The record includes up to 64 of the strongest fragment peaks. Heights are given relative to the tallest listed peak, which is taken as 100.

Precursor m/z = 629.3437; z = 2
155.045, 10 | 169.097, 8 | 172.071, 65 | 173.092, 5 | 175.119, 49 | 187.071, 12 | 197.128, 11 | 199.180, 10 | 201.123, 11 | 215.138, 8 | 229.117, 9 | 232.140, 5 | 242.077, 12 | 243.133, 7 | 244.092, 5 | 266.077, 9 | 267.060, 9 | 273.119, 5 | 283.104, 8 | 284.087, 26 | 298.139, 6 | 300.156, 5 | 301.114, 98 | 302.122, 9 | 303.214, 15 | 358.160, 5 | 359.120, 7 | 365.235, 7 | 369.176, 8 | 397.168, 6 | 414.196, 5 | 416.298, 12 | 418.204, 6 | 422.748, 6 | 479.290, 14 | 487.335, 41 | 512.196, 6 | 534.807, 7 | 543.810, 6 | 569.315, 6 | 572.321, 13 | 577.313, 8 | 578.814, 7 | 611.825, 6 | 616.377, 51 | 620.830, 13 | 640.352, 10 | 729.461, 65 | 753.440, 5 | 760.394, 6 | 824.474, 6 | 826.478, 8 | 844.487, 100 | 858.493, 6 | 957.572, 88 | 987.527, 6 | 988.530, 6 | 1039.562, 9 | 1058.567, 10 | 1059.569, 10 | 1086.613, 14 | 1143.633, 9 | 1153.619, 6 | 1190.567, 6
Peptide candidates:
#1 NGELDLEALKR (prob. 99%)
PTMs: none
Mass error: +0.3 ppm
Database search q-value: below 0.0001
From protein: 4-hydroxy-tetrahydrodipicolinate synthase (dapA, Q5LMK7)
Residues: 15-25
Measured neutral mass: 1256.673 Da
Residues the ladder does not order: none
Assigned peaks:
* 175.119 = y1+
* 303.214 = y2+
* 416.298 = y3+
* 487.335 = y4+
* 616.377 = y5+
* 729.461 = y6+
* 365.235 = y6++
* 844.487 = y7+
* 422.748 = y7++
* 957.572 = y8+
* 479.290 = y8++
* 1086.613 = y9+
* 543.810 = y9++
* 1143.633 = y10+
* 572.321 = y10++
* 172.071 = b2+
* 301.114 = b3+
* 414.196 = b4+
* 826.478 = y7-H2O+
* 534.807 = y9-H2O++
* 155.045 = b2-NH3+
* 283.104 = b3-H2O+
* 284.087 = b3-NH3+
* 397.168 = b4-NH3+
* 512.196 = b5-NH3+
* 273.119 = a3+
* 620.830 = prec-NH3++
* 187.071 = GE internal
* 201.123 = LD-CO internal
* 215.138 = EL-CO internal
* 229.117 = LD internal
* 243.133 = EL internal
* 300.156 = GEL internal
* 358.160 = ELD internal
Likely co-fragmented peptide: AAFSNEAGVGSAAIAHSAVR (3+, m/z 629.32): y5+ 569.315, y6+ 640.352, y7+ 753.440, y8+ 824.474, y11+ 1039.562

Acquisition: Organisms in this study: Alteromonas macleodii and Ruegeria pomeroyi DSS-3. Sample details: strain: DSS-3; material: cells; medium: glucose + acetate. Cleaved with trypsin. Instrument for these spectra: Orbitrap Fusion.